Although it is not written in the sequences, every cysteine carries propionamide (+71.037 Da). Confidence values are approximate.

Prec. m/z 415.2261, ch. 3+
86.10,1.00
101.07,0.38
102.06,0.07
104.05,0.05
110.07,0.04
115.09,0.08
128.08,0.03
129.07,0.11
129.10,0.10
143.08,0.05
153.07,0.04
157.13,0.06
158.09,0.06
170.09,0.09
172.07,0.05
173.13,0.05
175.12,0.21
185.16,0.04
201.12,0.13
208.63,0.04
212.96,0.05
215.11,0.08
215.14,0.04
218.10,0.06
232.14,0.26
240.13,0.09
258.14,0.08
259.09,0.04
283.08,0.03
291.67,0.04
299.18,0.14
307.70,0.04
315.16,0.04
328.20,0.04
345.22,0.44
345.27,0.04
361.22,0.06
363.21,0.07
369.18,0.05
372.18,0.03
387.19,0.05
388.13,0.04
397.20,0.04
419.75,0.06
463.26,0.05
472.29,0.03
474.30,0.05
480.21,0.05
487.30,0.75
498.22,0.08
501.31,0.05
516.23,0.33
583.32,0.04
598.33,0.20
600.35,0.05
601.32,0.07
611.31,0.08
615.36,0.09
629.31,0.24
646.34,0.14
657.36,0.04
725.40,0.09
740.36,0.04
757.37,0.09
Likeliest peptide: KEEELQAALGR, probability 99%
Mods: none; Elemental formula: C52H90N16O19; Monoisotopic mass: 1242.6568 Da; Error: -0.3 ppm; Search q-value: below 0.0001; Protein: Myosin-11 (MYH11, A0A3Q1LWN6); Residues: 1095-1105; Protein's organism: Bos taurus; Observed mass: 1242.656 Da
Peaks accounted for:
175.12: y1
232.14: y2
345.22: y3
208.63: y4^2
487.30: y5
615.36: y6
258.14: b2
387.19: b3
516.23: b4
629.31: b5
315.16: b5^2
757.37: b6
158.09: y1-NH3
215.11: y2-NH3
328.20: y3-NH3
598.33: y6-NH3
240.13: b2-H2O
369.18: b3-H2O
498.22: b4-H2O
611.31: b5-H2O
601.32: a5
115.09: internal AA-CO
143.08: internal AA
259.09: internal EE
372.18: internal EEL
388.13: internal EEE
86.10: imm L/I
101.07: imm Q
102.06: imm E

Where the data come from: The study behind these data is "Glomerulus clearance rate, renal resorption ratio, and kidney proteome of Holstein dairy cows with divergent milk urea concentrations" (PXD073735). Origin (species): Bos taurus. Conditions of this sample: strain: German Holstein; material: kidney cortex and medulla; medium: total mixed ration, 15% crude protein. The enzyme used for digestion was trypsin. Acquisition was done on Q Exactive HF.